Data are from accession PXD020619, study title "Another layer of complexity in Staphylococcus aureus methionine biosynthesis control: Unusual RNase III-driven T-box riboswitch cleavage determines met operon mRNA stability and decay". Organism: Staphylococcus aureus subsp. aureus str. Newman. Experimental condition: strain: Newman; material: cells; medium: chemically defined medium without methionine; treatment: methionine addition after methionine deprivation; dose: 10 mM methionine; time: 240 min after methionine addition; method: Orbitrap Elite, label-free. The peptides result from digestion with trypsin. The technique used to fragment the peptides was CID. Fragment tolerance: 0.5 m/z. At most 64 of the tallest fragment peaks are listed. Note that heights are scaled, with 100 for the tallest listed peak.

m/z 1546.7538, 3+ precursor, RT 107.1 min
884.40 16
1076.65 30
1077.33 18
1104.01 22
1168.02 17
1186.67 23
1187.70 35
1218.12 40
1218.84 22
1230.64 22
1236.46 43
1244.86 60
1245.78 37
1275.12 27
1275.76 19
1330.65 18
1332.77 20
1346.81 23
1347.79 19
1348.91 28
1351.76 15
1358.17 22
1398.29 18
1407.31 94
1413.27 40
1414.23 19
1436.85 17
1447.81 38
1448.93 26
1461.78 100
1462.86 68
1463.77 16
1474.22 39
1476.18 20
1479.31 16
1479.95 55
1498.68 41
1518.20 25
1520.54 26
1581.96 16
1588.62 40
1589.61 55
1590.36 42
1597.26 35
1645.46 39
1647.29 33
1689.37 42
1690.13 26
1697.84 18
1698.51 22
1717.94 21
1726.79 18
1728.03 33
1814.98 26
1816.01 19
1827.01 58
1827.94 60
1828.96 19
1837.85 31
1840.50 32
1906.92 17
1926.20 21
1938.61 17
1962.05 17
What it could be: {"AKELKEEHGYFEPQQFENPANPEVHELTTGPELLQQFEGK": "90%"}
PTMs: none
Matched intensity: 33%
Cleavages seen: 12 of 39
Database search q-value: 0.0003
Taxon: Staphylococcus aureus
Measured neutral mass: 4637.240 Da
Residues whose order the peaks leave open: A1-H8, G9-F11, P13-Q15, N18-N21, P22-E23, H25-L27, T29-E38, G39-K40
Assignments: 1076.65 -> y19^2, 1275.12 -> y23^2, 1332.77 -> b11, 1346.81 -> y12, 1347.79 -> y12 13C, 1447.81 -> y13, 1448.93 -> y13 13C, 1461.78 -> b12, 1462.86 -> b12 13C, 1479.31 -> b38^3, 1589.61 -> y28^2, 1814.98 -> b15, 1816.01 -> b15 13C, 1827.01 -> y16, 1827.94 -> y16 13C, 1837.85 -> y32^2, 1926.20 -> y17, 1962.05 -> b16